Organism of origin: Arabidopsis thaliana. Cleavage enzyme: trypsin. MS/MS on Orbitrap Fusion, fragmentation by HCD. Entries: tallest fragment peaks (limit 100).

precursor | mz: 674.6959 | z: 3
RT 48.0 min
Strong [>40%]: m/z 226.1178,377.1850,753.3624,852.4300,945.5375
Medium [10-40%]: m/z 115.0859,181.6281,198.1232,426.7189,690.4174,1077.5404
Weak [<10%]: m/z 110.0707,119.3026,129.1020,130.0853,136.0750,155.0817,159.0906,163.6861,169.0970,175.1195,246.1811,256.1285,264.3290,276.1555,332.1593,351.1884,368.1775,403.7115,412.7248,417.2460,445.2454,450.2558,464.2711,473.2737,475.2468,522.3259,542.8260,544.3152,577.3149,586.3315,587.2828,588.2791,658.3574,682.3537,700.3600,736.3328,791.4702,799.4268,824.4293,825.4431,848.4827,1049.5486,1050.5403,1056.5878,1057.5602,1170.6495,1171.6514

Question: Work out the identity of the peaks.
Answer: 110.0707 = immonium H | 129.1020 = y1-H2O | 130.0853 = y1-NH3 | 136.0750 = immonium Y | 155.0817 = int. PG | 169.0970 = int. PA | 198.1232 = int. PQ-CO | 226.1178 = int. PQ | 246.1811 = y2 | 256.1285 = int. PGT | 276.1555 = b5++ | 332.1593 = int. PAY | 351.1884 = b3 | 368.1775 = b7-H2O++ | 377.1850 = b7++ | 426.7189 = b8++ | 445.2454 = int. PAYI | 450.2558 = b4 | 464.2711 = y9-H2O++ | 473.2737 = y9++ | 475.2468 = b9++ | 522.3259 = y4 | 544.3152 = int. PAYIV | 577.3149 = y11-NH3++ | 587.2828 = int. PGTPAY | 690.4174 = y6 | 736.3328 = b7-NH3 | 753.3624 = b7 | 791.4702 = y7 | 848.4827 = y8 | 852.4300 = b8 | 945.5375 = y9 | 1049.5486 = a10 | 1077.5404 = b10 | 1170.6495 = y11 | 1171.6514 = y11 iso1

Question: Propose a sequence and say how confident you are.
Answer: RGHVTSDVPQPGTPAYIVK (99%)

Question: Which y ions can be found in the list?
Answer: y2, y4, y6, y7, y8, y9 and y11.

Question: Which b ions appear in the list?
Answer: b3, b4, b5, b7, b8, b9 and b10.